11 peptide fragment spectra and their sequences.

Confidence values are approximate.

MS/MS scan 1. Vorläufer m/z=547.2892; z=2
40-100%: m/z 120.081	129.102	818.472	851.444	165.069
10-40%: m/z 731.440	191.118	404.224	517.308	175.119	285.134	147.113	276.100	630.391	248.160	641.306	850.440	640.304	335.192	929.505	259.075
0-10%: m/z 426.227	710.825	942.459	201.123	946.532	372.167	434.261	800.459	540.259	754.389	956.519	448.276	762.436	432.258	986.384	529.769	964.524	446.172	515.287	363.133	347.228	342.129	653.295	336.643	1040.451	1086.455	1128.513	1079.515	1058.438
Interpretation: M[+15.9949]QSTLISAAR
Probability correct: 99%
Molecular formula: C44H80N14O16S
Protein: DNA mismatch repair protein Msh2 (MSH2, P43246)
Taxon: Homo sapiens
Assigned peaks:
| m/z | ion |
|---|---|
| 818.47 | y8 |
| 731.44 | y7 |
| 404.22 | y4 |
| 517.31 | y5 |
| 175.12 | y1 |
| 276.10 | b2 |
| 630.39 | y6 |
| 929.51 | y9-NH3 |
| 259.08 | b2-NH3 |
| 946.53 | y9 |
| 800.46 | y8-H2O |
| 446.17 | b4-H2O |
| 515.29 | p-CH4SO 2+ |
| 363.13 | b3 |

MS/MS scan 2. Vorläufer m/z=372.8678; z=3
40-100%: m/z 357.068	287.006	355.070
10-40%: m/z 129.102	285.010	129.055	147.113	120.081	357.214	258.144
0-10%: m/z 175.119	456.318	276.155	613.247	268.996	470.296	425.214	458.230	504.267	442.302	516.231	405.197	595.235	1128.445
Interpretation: KLDLNQEEK
Probability correct: 99%
Molecular formula: C47H81N13O18
Protein: DNA repair protein XRCC1 (XRCC1, P18887)
Taxon: Homo sapiens
Assigned peaks:
| m/z | ion |
|---|---|
| 129.10 | y1-H2O |
| 147.11 | y1 |
| 357.21 | b3 |
| 258.14 | y2-H2O |
| 276.16 | y2 |
| 470.30 | b4 |
| 442.30 | a4 |
| 516.23 | y4-NH3 |
| 405.20 | y3 |

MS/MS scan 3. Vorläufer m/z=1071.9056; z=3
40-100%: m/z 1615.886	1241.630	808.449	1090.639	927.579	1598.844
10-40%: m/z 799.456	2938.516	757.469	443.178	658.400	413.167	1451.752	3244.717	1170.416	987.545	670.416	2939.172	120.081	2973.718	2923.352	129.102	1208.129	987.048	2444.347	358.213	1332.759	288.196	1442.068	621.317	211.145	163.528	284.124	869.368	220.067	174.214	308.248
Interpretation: KLDVTIEPSEEPLFPADELYGIVGANLKR
Probability correct: 90%
Molecular formula: C146H233N35O46
Protein: Methylcrotonoyl-CoA carboxylase beta chain, mitochondrial (MCCC2, Q9HCC0)
Taxon: Homo sapiens
Assigned peaks:
| m/z | ion |
|---|---|
| 1615.89 | y15 |
| 1241.63 | b11 |
| 808.45 | y15 2+ |
| 1090.64 | y10 |
| 927.58 | y9 |
| 1598.84 | b14 |
| 799.46 | b7 |
| 757.47 | y7 |
| 443.18 | internal EPSE |
| 658.40 | y6 |
| 413.17 | internal PADE |
| 1451.75 | b13 |
| 987.55 | y18 2+ isotope |
| 670.42 | b6 |
| 120.08 | imm F |
| 1208.13 | y22 2+ |
| 987.05 | y18 2+ |
| 358.21 | internal PLF |
| 1332.76 | y12 |
| 621.32 | b11 2+ |
| 211.15 | internal PL |
| 284.12 | internal PAD |

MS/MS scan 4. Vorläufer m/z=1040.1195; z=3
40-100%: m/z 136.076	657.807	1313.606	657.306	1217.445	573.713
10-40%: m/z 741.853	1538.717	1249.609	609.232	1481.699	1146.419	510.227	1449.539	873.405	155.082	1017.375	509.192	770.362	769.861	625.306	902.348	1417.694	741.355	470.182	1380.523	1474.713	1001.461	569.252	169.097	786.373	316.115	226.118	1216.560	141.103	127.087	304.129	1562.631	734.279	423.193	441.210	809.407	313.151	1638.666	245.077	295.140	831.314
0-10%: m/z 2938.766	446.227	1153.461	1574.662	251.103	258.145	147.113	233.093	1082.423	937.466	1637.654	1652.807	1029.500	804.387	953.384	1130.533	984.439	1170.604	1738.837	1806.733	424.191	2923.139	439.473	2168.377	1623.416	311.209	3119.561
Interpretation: NSMHVDM[+15.9949]ADEAYSIGPAPSQQSYLSM[+15.9949]EK
Probability correct: 99%
Molecular formula: C130H200N34O49S3
Protein: Methylcrotonoyl-CoA carboxylase subunit alpha, mitochondrial (MCCC1, Q96RQ3)
Taxon: Homo sapiens
Assigned peaks:
| m/z | ion |
|---|---|
| 136.08 | imm Y |
| 657.81 | y11 2+ isotope |
| 1313.61 | y11 |
| 657.31 | y11 2+ |
| 1217.45 | b11 |
| 573.71 | b10 2+ |
| 741.85 | y13 2+ isotope |
| 1538.72 | y14 |
| 1249.61 | y11-CH4SO |
| 609.23 | b11 2+ |
| 1481.70 | y13 |
| 1146.42 | b10 |
| 510.23 | y4 |
| 1449.54 | b13-H2O |
| 873.41 | y7 |
| 155.08 | internal GP |
| 1017.38 | b9 |
| 509.19 | b9 2+ |
| 770.36 | y14 2+ isotope |
| 769.86 | y14 2+ |
| 625.31 | y11-CH4SO 2+ |
| 902.35 | b8 |
| 1417.69 | y13-CH4SO |
| 741.36 | y13 2+ |
| 470.18 | b4 |
| 1380.52 | b12 |
| 1474.71 | y14-CH4SO |
| 1001.46 | y8 |
| 569.25 | b5 |
| 169.10 | internal PA |
| 786.37 | y6 |
| 316.12 | internal ADE |
| 226.12 | internal GPA |
| 1216.56 | y10 |
| 141.10 | internal PA-CO |
| 127.09 | internal GP-CO |
| 1562.63 | b14-H2O |
| 734.28 | b13 2+ |
| 423.19 | y3 |
| 441.21 | internal PSQQ |
| 809.41 | y7-CH4SO |
| 313.15 | internal PSQ |
| 1638.67 | b15 isotope |
| 245.08 | internal DE |
| 295.14 | internal PSQ-H2O |
| 831.31 | b7 |
| 446.23 | y4-CH4SO |
| 1153.46 | b11-CH4SO |
| 251.10 | internal YS |
| 258.15 | y2-H2O |
| 147.11 | y1 |
| 233.09 | internal YS-H2O |
| 1082.42 | b10-CH4SO |
| 937.47 | y8-CH4SO |
| 1637.65 | b15 |
| 953.38 | b9-CH4SO |
| 984.44 | y8-NH3 |
| 1738.84 | y16 |

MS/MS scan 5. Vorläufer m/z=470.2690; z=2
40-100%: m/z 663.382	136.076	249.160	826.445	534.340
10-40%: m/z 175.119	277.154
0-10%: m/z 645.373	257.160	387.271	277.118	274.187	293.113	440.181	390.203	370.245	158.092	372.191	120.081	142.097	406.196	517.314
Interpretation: LYEFIVR
Probability correct: 99%
Molecular formula: C46H70N10O11
Protein: DNA topoisomerase 3-alpha (TOP3A, Q13472)
Taxon: Homo sapiens
Assigned peaks:
| m/z | ion |
|---|---|
| 663.38 | y5 |
| 136.08 | imm Y |
| 249.16 | a2 |
| 826.45 | y6 |
| 534.34 | y4 |
| 175.12 | y1 |
| 277.15 | b2 |
| 645.37 | y5-H2O |
| 257.16 | y2-NH3 |
| 387.27 | y3 |
| 277.12 | internal EF |
| 274.19 | y2 |
| 293.11 | internal YE |
| 440.18 | internal YEF |
| 390.20 | internal EFI |
| 370.25 | y3-NH3 |
| 158.09 | y1-NH3 |
| 372.19 | internal EFI-H2O |
| 120.08 | imm F |
| 406.20 | b3 |
| 517.31 | y4-NH3 |

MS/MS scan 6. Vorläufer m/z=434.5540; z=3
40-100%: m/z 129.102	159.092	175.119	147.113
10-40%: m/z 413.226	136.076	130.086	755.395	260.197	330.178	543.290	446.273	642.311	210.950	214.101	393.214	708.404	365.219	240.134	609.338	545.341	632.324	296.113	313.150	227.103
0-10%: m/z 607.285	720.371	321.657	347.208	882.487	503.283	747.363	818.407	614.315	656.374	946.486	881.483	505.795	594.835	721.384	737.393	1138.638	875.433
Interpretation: KSNPGWENLEK
Probability correct: 98%
Molecular formula: C57H88N16O19
Protein: Bifunctional polynucleotide phosphatase/kinase (PNKP, Q96T60)
Taxon: Homo sapiens
Assigned peaks:
| m/z | ion |
|---|---|
| 129.10 | y1-H2O |
| 159.09 | imm W |
| 147.11 | y1 |
| 130.09 | y1-NH3 |
| 330.18 | b3 |
| 632.32 | y5 |
| 313.15 | b3-NH3 |
| 503.28 | y4 |
| 818.41 | y6 |
| 614.32 | y5-H2O |
| 875.43 | y7 |

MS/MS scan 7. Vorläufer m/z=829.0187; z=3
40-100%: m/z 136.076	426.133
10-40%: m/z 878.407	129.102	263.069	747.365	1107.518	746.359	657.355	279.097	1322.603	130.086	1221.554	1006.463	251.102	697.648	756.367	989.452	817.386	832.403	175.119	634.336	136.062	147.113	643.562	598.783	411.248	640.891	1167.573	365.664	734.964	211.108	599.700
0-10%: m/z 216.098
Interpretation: YDM[+15.9949]LQM[+15.9949]DYATNTQDEEETKK
Probability correct: 90%
Molecular formula: C102H157N25O43S2
Protein: Poly [ADP-ribose] polymerase 2 (PARP2, Q9UGN5)
Taxon: Homo sapiens
Assigned peaks:
| m/z | ion |
|---|---|
| 136.08 | imm Y |
| 426.13 | b3 |
| 878.41 | y7 |
| 129.10 | y1-H2O |
| 263.07 | internal DM[+15.9949] |
| 1107.52 | y9 |
| 746.36 | y6-NH3 |
| 279.10 | b2 |
| 1322.60 | y11 |
| 130.09 | y1-NH3 |
| 1221.55 | y10 |
| 1006.46 | y8 |
| 251.10 | a2 |
| 989.45 | y8-NH3 |
| 634.34 | y5 |
| 147.11 | y1 |
| 216.10 | internal TN |

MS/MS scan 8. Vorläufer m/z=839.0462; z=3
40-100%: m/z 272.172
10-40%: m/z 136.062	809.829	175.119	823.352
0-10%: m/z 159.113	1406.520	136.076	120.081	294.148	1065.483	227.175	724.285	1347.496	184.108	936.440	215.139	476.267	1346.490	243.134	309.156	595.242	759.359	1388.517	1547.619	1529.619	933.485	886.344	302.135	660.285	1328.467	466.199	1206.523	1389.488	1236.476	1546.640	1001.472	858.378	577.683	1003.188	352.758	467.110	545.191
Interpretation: SVDPTQTEYQGMIEIVEEGDM[+15.9949]K
Probability correct: 90%
Molecular formula: C105H167N25O42S2
Protein: Cold shock domain-containing protein E1 (CSDE1, O75534)
Taxon: Homo sapiens
Assigned peaks:
| m/z | ion |
|---|---|
| 823.35 | y7 |
| 159.11 | a2 |
| 136.08 | imm Y |
| 294.15 | y2 |
| 1065.48 | y9 |
| 724.29 | y6 |
| 936.44 | y8 |
| 595.24 | y5 |
| 759.36 | y7-CH4SO |
| 302.14 | b3 |
| 660.29 | y6-CH4SO |
| 466.20 | y4 |
| 1206.52 | b11 |
| 858.38 | b8 |

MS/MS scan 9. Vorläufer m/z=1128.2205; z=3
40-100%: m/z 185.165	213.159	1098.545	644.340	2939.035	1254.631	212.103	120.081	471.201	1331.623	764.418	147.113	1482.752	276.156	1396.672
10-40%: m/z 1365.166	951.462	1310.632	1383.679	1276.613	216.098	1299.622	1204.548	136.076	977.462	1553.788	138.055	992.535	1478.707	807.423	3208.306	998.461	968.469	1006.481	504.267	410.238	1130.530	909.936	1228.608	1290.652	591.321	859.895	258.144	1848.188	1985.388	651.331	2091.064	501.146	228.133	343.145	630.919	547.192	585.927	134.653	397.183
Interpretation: VISQYLQSTHAPTHSDYTM[+15.9949]TLLDLFEVEK
Probability correct: 90%
Molecular formula: C151H232N36O50S
Protein: Poly [ADP-ribose] polymerase 2 (PARP2, Q9UGN5)
Taxon: Homo sapiens
Assigned peaks:
| m/z | ion |
|---|---|
| 185.17 | a2 |
| 213.16 | b2 |
| 120.08 | imm F |
| 1331.62 | y23-NH3 2+ |
| 764.42 | y6 |
| 147.11 | y1 |
| 276.16 | y2 |
| 1396.67 | y24 2+ |
| 136.08 | imm Y |
| 992.54 | y8 |
| 1006.48 | b18-H2O 2+ |
| 504.27 | y4 |
| 410.24 | b4-H2O |
| 1130.53 | b20-H2O 2+ |
| 591.32 | b5 |
| 258.14 | y2-H2O |
| 651.33 | y5 |
| 397.18 | internal STHA |

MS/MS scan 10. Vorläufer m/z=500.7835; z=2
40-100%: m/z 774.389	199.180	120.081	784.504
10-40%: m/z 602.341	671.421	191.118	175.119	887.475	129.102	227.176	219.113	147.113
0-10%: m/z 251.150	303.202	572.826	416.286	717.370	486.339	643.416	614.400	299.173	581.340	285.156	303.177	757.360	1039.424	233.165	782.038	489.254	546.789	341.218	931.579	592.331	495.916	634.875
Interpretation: LLGDLWQR
Probability correct: 99%
Molecular formula: C46H73N13O12
Protein: Activating signal cointegrator 1 complex subunit 2 (ASCC2, Q9H1I8)
Taxon: Homo sapiens
Assigned peaks:
| m/z | ion |
|---|---|
| 774.39 | y6 |
| 199.18 | a2 |
| 602.34 | y4 |
| 175.12 | y1 |
| 887.48 | y7 |
| 227.18 | b2 |
| 717.37 | y5 |
| 303.18 | y2 |
| 757.36 | y6-NH3 |
| 489.25 | y3 |

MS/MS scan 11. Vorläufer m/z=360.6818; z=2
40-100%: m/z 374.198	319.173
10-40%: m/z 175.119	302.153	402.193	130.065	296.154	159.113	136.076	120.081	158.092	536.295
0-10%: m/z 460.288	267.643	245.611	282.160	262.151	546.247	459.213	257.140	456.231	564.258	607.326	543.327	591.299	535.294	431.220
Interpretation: GMGRGSR
Probability correct: 90%
Molecular formula: C26H49N13O9S
Assigned peaks:
| m/z | ion |
|---|---|
| 374.20 | a4 |
| 319.17 | y3 |
| 175.12 | y1 |
| 402.19 | b4 |
| 158.09 | y1-NH3 |
| 262.15 | y2 |
| 546.25 | b6 |
| 459.21 | b5 |
| 431.22 | a5 |

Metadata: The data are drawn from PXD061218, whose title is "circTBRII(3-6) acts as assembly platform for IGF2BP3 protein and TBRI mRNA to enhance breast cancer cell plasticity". The sample is from Homo sapiens. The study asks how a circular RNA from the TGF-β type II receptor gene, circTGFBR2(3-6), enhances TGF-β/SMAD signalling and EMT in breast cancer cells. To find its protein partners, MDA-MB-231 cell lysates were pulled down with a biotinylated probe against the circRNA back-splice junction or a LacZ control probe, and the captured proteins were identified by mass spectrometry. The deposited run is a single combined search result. The sample: strain: MDA-MB-231; material: cell lysate; extract: RNA pull-down with biotinylated antisense probe, on-bead tryptic digest. Digestion enzyme: trypsin. Setup: Orbitrap Exploris 480, HCD.